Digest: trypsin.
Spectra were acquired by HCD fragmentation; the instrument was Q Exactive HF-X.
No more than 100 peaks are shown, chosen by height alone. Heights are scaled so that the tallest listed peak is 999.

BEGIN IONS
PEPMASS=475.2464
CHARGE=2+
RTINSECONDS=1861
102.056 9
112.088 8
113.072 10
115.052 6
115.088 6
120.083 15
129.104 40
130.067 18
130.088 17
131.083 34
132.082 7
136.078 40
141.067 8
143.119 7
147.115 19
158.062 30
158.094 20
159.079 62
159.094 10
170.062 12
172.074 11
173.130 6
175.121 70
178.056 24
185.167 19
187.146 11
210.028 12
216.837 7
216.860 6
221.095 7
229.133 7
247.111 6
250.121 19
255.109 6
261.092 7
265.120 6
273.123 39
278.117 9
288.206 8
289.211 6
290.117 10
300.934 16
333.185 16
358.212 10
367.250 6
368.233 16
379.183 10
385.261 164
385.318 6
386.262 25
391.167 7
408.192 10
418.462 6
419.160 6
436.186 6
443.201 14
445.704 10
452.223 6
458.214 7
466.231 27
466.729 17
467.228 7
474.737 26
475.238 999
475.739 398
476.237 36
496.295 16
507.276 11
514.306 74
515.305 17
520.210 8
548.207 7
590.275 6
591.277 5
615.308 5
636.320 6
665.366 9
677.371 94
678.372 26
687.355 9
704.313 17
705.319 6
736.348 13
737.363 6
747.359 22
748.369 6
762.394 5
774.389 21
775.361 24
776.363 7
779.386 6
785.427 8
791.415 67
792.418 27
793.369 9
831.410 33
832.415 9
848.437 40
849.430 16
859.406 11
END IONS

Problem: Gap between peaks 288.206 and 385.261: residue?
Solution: The spacing comes out at 97.055. That corresponds to proline (P), residue mass 97.053.

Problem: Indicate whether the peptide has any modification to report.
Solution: No modification to report.

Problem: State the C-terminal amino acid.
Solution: Arginine [R].

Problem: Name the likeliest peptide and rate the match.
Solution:
1. TGNYEPIR - near certain

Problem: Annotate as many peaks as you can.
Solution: E immonium at 102.056; R-NH3 immonium at 112.088; a2 at 131.083; Y immonium at 136.078; b2-H2O at 141.067; y1-NH3 at 158.094; b2 at 159.079; internal GN at 172.074; y1 at 175.121; internal NY-CO at 250.121; b3-H2O at 255.109; b3 at 273.123; internal NY at 278.117; y2 at 288.206; y3-H2O at 367.250; y3-NH3 at 368.233; y3 at 385.261; y3 iso1 at 386.262; a4 at 408.192; b4-NH3 at 419.160; b4 at 436.186; y4-H2O at 496.295; y4 at 514.306; y4 iso1 at 515.305; b5-NH3 at 548.207; y5 at 677.371; y5 iso1 at 678.372; y6-NH3 at 774.389; y6 at 791.415; y6 iso1 at 792.418; y7-NH3 at 831.410; y7-NH3 iso1 at 832.415; y7 at 848.437

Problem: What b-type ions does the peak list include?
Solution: b2, b3 and b4.

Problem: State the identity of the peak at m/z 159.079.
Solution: That's b2 at m/z 159.079, in other words the first 2 residues (TG), charge 1+.

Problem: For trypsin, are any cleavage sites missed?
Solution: Missed cleavages: none.

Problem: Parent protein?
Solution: Metal-dependent carboxypeptidase (RAK27_17710, A0AAW9K7C6, Carnobacterium maltaromaticum), residues 448 to 455.